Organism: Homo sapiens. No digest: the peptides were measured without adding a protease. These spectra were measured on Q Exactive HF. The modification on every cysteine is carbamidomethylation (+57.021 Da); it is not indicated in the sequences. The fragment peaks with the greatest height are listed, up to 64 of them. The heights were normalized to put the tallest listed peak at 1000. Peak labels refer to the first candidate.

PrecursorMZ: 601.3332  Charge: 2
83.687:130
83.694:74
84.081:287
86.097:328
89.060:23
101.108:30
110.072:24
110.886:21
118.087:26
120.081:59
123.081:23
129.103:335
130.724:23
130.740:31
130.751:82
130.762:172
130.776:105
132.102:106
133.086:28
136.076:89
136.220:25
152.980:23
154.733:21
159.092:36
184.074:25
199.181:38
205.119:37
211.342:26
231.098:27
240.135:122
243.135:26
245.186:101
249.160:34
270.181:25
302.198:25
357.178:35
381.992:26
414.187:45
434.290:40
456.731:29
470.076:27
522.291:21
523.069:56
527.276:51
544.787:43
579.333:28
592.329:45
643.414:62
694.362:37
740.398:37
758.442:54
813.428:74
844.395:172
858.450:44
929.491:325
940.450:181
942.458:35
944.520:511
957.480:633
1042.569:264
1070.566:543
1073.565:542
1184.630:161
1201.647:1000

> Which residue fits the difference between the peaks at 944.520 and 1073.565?
Gap: 129.045 | Match: glutamate (E) | Residue mass: 129.043

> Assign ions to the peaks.
immonium K-NH3: 84.081
immonium L/I: 86.097
a1: 101.108
y1: 132.102
immonium W: 159.092
b2-H2O: 240.135
int EI: 243.135
y2: 245.186
b6-NH3++: 414.187
b8-NH3++: 527.276
prec-H2O++: 592.329
y5: 643.414
y6: 758.442
b6: 844.395
a7: 929.491
b7-NH3: 940.450
y7: 944.520
b7: 957.480
a8: 1042.569
b8: 1070.566
y8: 1073.565

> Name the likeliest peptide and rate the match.
KEWDREILL
ID confidence: confident
Alternatives: none close

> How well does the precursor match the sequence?
The m/z calculates to 601.3324, so the error is +1.3 ppm.

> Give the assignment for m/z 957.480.
m/z 957.480 is due to b7, that is, the first 7 residues (KEWDREI), charge 1+.

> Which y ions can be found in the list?
y1, y2, y5, y6, y7 and y8.

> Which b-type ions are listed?
b6, b7 and b8.